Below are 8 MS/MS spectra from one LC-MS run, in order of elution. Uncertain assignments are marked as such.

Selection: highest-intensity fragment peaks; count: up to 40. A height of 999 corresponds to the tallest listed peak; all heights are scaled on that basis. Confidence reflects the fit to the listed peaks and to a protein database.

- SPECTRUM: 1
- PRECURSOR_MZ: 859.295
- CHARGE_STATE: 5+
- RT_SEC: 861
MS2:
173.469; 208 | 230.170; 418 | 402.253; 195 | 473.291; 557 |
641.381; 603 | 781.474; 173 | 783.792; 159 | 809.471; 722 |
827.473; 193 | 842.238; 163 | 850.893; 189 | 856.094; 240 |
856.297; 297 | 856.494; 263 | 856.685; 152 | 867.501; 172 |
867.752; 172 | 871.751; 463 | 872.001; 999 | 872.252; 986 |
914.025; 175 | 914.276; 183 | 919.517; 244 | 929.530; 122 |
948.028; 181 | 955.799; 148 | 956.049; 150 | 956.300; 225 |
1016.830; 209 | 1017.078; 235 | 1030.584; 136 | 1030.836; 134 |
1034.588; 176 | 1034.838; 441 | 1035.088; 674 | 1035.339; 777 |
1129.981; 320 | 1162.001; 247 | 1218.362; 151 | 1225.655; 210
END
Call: [TMT6plex]-TAAPAPAPPK[TMT6plex]QE[Carbamidomethyl]APASPK[TMT6plex]PASK[TMT6plex]PAETPAVTLGNR, probability 0.30
Peaks accounted for: {"y8+": 827.473, "y12+": 1225.655, "y16++": 919.517, "y27+++": 1162.001, "b2+": 402.253, "b3+": 473.291, "b5+": 641.381, "b7+": 809.471, "a7+": 781.474, "whole tag": 230.170}

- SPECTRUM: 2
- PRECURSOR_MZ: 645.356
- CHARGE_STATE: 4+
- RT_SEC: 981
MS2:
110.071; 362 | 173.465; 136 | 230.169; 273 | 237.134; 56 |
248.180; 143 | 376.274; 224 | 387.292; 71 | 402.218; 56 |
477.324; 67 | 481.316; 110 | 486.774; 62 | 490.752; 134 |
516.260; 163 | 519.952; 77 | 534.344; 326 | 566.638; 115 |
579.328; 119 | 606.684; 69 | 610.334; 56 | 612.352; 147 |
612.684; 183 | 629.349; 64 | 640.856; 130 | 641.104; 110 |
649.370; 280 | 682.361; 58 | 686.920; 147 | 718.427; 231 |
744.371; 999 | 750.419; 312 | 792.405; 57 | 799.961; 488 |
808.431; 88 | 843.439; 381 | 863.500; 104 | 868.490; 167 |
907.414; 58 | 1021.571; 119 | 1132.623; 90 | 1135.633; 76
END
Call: unassigned

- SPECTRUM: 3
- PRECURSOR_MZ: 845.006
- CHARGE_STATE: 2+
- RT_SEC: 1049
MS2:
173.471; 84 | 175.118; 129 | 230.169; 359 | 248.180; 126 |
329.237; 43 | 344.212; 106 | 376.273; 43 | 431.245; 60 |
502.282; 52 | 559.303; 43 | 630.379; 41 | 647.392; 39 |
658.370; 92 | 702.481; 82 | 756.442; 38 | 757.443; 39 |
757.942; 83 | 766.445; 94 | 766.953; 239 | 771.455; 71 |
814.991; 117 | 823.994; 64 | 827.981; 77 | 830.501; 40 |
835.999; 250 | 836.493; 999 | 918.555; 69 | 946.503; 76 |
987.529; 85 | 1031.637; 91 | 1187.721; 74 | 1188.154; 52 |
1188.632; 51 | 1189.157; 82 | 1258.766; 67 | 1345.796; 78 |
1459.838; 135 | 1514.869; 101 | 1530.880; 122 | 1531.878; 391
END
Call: no peptide assigned

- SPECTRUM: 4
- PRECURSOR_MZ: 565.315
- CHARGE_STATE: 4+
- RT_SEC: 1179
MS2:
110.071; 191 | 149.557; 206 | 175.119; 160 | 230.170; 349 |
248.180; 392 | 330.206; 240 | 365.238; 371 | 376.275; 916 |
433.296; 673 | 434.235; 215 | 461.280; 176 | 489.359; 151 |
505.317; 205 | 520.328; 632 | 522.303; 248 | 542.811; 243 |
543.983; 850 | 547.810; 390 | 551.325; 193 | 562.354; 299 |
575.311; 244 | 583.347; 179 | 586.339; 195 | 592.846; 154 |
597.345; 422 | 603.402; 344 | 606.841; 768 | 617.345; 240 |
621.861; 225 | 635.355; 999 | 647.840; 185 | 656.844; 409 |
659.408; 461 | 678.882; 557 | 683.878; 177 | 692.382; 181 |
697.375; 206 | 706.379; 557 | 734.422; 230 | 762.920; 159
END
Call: [TMT6plex]-K[TMT6plex]YGNYQPGTEPWK[TMT6plex] as its M+3 isotope, probability 0.99
Modified residues: a TMT 6/10/11-plex tag on the N-terminus, a TMT 6/10/11-plex tag on K1 and a TMT 6/10/11-plex tag on K13
Cleavages seen: 7 of 12
Peaks accounted for: {"y1+": 376.275, "y2+": 562.354, "y3+": 659.408, "y3++": 330.206, "b4++": 461.280, "b5++": 542.811, "b6++": 606.841, "b8++": 683.878, "whole tag": 230.170}

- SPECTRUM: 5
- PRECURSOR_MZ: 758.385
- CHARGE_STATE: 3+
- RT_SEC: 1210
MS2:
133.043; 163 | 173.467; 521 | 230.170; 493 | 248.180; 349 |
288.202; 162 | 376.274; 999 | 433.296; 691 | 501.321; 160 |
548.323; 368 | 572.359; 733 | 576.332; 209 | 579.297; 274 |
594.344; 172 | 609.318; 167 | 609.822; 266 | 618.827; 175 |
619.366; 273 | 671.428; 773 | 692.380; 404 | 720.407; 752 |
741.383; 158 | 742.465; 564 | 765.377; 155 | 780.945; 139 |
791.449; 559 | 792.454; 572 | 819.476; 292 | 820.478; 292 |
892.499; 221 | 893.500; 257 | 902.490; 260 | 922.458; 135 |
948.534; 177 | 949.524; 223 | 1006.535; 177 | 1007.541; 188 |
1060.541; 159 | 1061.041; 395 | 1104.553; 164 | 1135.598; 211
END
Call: [TMT6plex]-SLAAVAC[Carbamidomethyl]SDGTNGVM[Oxidation]W[Dioxidation]K[TMT6plex], probability 0.90
Modified residues: a TMT 6/10/11-plex tag on the N-terminus, carbamidomethylation on C7, oxidation on M15, dioxidation on W16 and a TMT 6/10/11-plex tag on K17
Cleavages seen: 9 of 16
Peaks accounted for: {"y1+": 376.274, "y2+": 594.344, "y3+": 741.383, "b3+": 501.321, "b4+": 572.359, "b5+": 671.428, "b6+": 742.465, "b7+": 902.490, "b9+": 1104.553, "y2-H2O+": 576.332, "Imm-C(cam)": 133.043, "whole tag": 230.170}

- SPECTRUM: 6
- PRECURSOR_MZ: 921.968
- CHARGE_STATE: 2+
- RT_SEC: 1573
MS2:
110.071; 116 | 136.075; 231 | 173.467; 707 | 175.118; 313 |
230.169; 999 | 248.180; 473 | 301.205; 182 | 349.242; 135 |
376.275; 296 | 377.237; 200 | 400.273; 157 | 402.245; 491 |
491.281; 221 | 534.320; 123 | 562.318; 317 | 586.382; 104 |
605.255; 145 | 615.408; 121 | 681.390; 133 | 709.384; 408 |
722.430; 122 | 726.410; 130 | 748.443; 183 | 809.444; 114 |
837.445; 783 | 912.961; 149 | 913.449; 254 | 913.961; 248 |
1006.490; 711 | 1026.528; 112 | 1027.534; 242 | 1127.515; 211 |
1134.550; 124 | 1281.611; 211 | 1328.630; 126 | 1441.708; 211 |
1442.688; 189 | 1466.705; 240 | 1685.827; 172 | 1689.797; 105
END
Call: [TMT6plex]-FNAFQPATYD[Carbamidomethyl]LNR, probability 0.70
Peaks accounted for: {"y1+": 175.118, "y3+": 402.245, "y8+": 1006.490, "y9+": 1134.550, "y10+": 1281.611, "y12+": 1466.705, "b1+": 377.237, "b2+": 491.281, "b3+": 562.318, "b4+": 709.384, "b5+": 837.445, "a1+": 349.242, "a3+": 534.320, "a4+": 681.390, "a5+": 809.444, "p-H2O++": 912.961, "p-NH3++": 913.449, "PATYD[Carbamidomethyl] internal": 605.255, "Imm-Y": 136.075, "whole tag": 230.169}

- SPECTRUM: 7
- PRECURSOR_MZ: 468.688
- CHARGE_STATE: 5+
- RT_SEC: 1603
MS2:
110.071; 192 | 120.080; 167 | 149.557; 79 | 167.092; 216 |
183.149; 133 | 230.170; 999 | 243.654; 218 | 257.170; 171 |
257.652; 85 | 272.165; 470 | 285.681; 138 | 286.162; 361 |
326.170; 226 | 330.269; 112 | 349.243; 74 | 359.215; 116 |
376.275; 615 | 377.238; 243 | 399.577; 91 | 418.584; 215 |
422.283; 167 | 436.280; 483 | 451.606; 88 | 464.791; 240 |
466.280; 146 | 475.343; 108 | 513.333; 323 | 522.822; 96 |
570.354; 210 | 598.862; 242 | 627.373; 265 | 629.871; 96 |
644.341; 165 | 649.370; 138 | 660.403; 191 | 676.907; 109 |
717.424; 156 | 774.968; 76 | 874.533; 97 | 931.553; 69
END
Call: [TMT6plex]-FHK[TMT6plex]PLDVITLFH[Carbamidomethyl]K[TMT6plex], probability 0.75
Peaks accounted for: {"y1+": 376.275, "y2+": 570.354, "y2++": 285.681, "y3+": 717.424, "y3++": 359.215, "y5+": 931.553, "y5++": 466.280, "y6++": 522.822, "y8++": 629.871, "b1+": 377.238, "b2++": 257.652, "b3++": 436.280, "b6++": 598.862, "b6+++": 399.577, "a1+": 349.243, "PLD internal": 326.170, "Imm-H": 110.071, "Imm-F": 120.080, "whole tag": 230.170}

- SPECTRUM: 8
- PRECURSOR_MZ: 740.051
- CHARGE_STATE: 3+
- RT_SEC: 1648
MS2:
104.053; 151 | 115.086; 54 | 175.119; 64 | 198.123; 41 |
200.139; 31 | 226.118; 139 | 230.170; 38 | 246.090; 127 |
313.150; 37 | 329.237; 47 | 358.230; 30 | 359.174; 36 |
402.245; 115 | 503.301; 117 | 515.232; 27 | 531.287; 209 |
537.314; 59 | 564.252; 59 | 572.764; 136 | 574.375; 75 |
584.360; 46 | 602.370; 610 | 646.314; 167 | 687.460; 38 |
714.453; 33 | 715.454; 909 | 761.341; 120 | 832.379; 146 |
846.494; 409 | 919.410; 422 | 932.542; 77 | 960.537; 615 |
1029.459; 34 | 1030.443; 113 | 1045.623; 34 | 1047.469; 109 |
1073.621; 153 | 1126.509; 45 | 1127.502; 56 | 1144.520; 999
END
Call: [TMT6plex]-VSSVIMNLPQSADDEGGLR as its M+1 isotope, probability 0.99
Modified residues: a TMT 6/10/11-plex tag on the N-terminus
Cleavages seen: 15 of 18
Peaks accounted for: {"y1+": 175.119, "y4+": 402.245, "y5+": 531.287, "y6+": 646.314, "y7+": 761.341, "y8+": 832.379, "y9+": 919.410, "y10+": 1047.469, "y11+": 1144.520, "y11++": 572.764, "b1+": 329.237, "b3+": 503.301, "b4+": 602.370, "b5+": 715.454, "b6+": 846.494, "b7+": 960.537, "b8+": 1073.621, "y10-H2O+": 1029.459, "y10-NH3+": 1030.443, "y10-H2O++": 515.232, "y11-H2O+": 1126.509, "y11-NH3+": 1127.502, "y11-NH3++": 564.252, "b4-H2O+": 584.360, "a4+": 574.375, "a5+": 687.460, "a7+": 932.542, "a8+": 1045.623, "PQ-CO internal": 198.123, "PQ internal": 226.118, "MN internal": 246.090, "PQS internal": 313.150, "IMN internal": 359.174, "Imm-M": 104.053, "whole tag": 230.170}

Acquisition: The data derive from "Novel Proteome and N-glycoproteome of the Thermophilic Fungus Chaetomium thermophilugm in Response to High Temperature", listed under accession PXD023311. The sample derives from Thermochaetoides thermophila. Mycelium ground in liquid nitrogen, phenol extraction, trypsin digestion, TMT-10plex labelling, high-pH reversed-phase fractionation; HILIC glycopeptide enrichment with PNGase F deglycosylation; nanoLC-MS/MS data-dependent acquisition on Orbitrap. Conditions of this sample: strain: CGMCC 3.17990; material: mycelium; medium: CCM medium; time: 3 days growth; temperature: 30, 50 and 55 °C mixed in one TMT set; fraction: 17. Digestion was done with trypsin. For these measurements the instrument was Q Exactive Plus and fragmentation was done by HCD.